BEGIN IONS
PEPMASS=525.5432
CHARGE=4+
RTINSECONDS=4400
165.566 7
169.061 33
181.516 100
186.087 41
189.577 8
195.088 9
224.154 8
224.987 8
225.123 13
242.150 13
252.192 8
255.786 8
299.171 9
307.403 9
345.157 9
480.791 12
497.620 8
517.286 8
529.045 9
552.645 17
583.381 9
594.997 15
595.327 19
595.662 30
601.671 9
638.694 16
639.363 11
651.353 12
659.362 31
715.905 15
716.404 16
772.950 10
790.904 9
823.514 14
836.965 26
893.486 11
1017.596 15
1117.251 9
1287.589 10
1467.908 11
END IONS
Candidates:
1) GQIQEIINWGHSVLHLVR	0.90
Modifications: none | Theoretical neutral mass: 2098.1436 Da | Intensity explained: 36% | Bonds covered: 8 of 17 | From protein: MYND-type domain-containing protein (CHLRE_06g298600v5, A0A2K3DQT1) | Protein positions: 525-542 | Species: Chlamydomonas reinhardtii | Precursor neutral mass: 2098.144 Da | Order not fixed by the main ion series: G1-Q2, E5-I6, N8-W9, S12-R18
Fragment ions:
823.514,y7
480.791,y8^2
1017.596,y9
659.362,y11^2
715.905,y12^2
836.965,y14^2
638.694,y16^3
186.087,b2
299.171,b3
169.061,b2-NH3
716.404,y12^2 iso1

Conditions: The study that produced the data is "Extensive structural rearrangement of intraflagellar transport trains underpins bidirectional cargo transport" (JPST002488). The sample was prepared from Chlamydomonas reinhardtii. Experimental condition: strain: CC-4422 (dhc1b-3, mt+); genotype: dhc1b-3 temperature-sensitive dynein-2 heavy chain mutant; material: cilia; treatment: 34 °C for 10 hours, in situ DSSO cross-linking; medium: Tris-acetate-phosphate (TAP); extract: DSSO cross-linked peptides, size exclusion chromatography fraction; fraction: SEC C4. Protease: trypsin. Recorded on Orbitrap Eclipse.